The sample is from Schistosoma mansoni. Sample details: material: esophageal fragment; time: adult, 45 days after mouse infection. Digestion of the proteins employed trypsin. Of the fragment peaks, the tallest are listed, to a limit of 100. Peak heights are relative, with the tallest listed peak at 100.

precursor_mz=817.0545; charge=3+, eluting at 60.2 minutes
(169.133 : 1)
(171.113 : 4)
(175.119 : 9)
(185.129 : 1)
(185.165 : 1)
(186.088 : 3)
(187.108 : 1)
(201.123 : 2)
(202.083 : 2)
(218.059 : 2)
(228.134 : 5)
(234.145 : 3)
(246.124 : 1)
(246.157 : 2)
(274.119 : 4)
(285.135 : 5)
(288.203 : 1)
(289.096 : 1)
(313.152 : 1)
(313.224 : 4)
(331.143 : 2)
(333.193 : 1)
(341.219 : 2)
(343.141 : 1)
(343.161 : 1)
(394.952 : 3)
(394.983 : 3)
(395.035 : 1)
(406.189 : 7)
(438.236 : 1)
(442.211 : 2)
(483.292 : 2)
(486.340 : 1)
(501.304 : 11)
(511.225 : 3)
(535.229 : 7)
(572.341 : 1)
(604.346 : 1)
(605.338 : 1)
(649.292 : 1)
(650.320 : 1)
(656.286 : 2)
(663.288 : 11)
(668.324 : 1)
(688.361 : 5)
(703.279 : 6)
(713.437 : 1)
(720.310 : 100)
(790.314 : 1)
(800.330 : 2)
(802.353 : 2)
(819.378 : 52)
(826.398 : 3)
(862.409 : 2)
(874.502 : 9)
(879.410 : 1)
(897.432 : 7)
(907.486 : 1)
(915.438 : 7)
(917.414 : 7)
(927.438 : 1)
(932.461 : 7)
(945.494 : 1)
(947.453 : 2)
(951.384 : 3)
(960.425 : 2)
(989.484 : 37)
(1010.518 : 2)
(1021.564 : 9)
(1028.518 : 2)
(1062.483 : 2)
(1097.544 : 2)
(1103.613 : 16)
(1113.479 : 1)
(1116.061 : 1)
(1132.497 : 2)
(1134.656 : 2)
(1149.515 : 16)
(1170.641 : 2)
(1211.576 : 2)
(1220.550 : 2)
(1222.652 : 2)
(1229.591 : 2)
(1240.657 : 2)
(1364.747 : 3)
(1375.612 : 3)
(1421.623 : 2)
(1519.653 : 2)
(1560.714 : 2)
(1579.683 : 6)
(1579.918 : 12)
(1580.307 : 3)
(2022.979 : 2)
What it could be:
- GLGLDETGTALSNAC(+57.02)GLVGQEC(+57.02)AR (0.99)
PTMs: carbamidomethylation on C15 and carbamidomethylation on C22
Calculated mass: 2448.1373 Da
Precursor mass error: +1.8 ppm
Bonds covered: 16 of 23
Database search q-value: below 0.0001
Species: Schistosoma mansoni
Neutral mass: 2448.142 Da
Peak assignments:
720.310  y6
819.378  y7
989.484  y9
1149.515  y10
663.288  y5
175.119  y1
932.461  y8
897.432  b10-H2O
406.189  y3
915.438  b10
535.229  y4
703.279  y6-NH3
228.134  b3
313.224  a4
171.113  b2
186.088  internal NA
826.398  b9-H2O
331.143  internal C(+57.02)GL
202.083  internal SN
1097.544  b12-H2O
1028.518  b11
1010.518  b11-H2O
802.353  y7-NH3
1220.550  y11
341.219  b4
218.059  internal C(+57.02)G
1132.497  y10-NH3
201.123  internal LS
246.157  y2
1229.591  b13
1421.623  y13
668.324  b7-H2O
438.236  b5-H2O
289.096  internal AC(+57.02)G
185.129  internal AL